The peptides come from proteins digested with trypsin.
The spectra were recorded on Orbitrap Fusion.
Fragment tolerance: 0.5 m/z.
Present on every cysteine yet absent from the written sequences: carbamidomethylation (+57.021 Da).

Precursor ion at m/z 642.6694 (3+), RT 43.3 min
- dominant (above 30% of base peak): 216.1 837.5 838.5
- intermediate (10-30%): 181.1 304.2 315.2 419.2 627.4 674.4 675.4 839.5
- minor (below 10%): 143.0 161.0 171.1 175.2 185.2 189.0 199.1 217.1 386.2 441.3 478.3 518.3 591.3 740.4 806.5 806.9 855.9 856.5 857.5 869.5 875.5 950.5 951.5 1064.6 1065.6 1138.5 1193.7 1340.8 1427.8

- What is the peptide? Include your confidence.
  {"SQVALSFENIPLWHER": "99%"}

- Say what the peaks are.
  175.2 → y1
199.1 → b2-NH3
216.1 → b2
304.2 → y2
315.2 → b3
386.2 → b4
419.2 → y6^2
441.3 → y3
627.4 → y4
740.4 → y5
806.5 → y13^2
837.5 → y6
838.5 → y6+i
855.9 → y14^2
950.5 → y7
951.5 → y7+i
1064.6 → y8
1065.6 → y8+i
1193.7 → y9
1340.8 → y10
1427.8 → y11

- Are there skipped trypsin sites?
  No site was missed.

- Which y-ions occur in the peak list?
  y1, y2, y3, y4, y5, y6, y7, y8, y9, y10, y11, y13 and y14.

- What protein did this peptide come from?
  Adenylosuccinate lyase (Nmar_1455, A9A3T9), residues 299 to 314.

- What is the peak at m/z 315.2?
  The peak at m/z 315.2 is the ion b3, which here means the first 3 residues (SQV), charge 1+.